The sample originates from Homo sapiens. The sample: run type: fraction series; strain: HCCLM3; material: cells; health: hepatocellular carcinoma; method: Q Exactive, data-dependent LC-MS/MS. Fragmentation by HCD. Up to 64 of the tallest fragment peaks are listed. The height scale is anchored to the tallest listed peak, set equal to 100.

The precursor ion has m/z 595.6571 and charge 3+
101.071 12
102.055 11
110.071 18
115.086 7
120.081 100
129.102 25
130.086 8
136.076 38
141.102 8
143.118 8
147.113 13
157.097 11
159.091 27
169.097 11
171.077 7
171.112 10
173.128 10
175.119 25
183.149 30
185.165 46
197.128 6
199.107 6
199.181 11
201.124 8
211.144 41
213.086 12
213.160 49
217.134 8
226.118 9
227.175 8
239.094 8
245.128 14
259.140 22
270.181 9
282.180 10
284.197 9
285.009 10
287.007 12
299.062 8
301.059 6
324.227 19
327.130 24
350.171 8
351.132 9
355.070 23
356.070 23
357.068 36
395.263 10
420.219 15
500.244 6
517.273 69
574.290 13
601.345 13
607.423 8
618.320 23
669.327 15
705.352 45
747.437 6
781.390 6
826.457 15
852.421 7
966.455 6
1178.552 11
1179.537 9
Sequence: VLAPILPDNFSTPTGSR
Assignment confidence: 99%
Modified residues: none; Molecular formula: C80H129N21O25; Theoretical neutral mass: 1783.9468 Da; Precursor mass error: +1.5 ppm; Neutral mass: 1783.949 Da
Peaks accounted for: 120.081 = Imm-F; 141.102 = internal AP-CO; 169.097 = internal AP; 171.112 = internal TP-CO; 175.119 = y1; 183.149 = internal PI-CO; 185.165 = a2; 199.107 = internal TP; 199.181 = internal IL-CO; 211.144 = internal PI; 213.086 = internal PD; 213.160 = b2; 227.175 = internal IL; 245.128 = y2-NH3; 259.140 = y5²⁺; 282.180 = internal LAP; 284.197 = b3; 324.227 = internal PIL; 327.130 = internal PDN; 395.263 = internal LAPI; 420.219 = y4; 500.244 = y5-NH3; 517.273 = y5; 607.423 = b6; 618.320 = y6; 705.352 = y7; 852.421 = y8; 966.455 = y9; 1178.552 = y11